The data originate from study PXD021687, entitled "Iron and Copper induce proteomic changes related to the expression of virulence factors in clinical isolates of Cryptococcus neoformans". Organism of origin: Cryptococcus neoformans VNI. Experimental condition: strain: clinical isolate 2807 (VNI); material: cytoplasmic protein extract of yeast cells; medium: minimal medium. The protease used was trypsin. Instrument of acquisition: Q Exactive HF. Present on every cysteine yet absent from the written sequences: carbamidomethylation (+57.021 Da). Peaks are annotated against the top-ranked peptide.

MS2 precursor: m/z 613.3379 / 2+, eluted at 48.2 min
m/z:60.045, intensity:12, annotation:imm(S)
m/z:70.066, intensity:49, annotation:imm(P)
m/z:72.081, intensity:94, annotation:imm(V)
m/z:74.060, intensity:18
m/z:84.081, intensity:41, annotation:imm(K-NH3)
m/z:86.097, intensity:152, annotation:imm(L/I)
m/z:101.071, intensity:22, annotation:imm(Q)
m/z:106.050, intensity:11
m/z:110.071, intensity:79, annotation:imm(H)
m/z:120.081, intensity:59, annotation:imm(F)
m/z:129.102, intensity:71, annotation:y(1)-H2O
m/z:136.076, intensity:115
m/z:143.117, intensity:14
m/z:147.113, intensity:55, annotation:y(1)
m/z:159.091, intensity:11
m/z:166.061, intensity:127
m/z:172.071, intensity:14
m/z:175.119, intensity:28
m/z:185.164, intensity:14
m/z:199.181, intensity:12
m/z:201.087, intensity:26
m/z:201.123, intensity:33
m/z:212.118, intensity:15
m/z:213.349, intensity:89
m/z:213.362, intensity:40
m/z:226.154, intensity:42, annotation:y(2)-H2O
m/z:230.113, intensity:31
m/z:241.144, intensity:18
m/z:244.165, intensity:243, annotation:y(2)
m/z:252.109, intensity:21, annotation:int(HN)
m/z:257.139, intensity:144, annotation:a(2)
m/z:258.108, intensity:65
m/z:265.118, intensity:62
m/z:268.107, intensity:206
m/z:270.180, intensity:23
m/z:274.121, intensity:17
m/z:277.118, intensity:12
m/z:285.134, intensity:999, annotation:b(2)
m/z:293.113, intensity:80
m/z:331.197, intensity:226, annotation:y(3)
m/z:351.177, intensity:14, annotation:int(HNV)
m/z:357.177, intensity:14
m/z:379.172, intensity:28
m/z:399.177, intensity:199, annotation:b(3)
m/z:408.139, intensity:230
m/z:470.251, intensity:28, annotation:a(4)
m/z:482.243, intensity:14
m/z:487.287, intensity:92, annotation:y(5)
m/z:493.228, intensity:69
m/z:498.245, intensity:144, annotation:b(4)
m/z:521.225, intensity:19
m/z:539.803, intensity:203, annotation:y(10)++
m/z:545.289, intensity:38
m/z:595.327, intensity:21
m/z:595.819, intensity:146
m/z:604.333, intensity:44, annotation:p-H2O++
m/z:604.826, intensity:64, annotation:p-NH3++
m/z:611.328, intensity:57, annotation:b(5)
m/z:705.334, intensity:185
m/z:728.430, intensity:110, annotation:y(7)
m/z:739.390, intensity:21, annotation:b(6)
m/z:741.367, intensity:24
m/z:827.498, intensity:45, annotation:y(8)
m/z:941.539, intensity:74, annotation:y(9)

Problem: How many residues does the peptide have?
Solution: It has 11 residues.

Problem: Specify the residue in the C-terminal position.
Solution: Lysine, i.e. K.

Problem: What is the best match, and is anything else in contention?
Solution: FHNVLQGVSPK - firm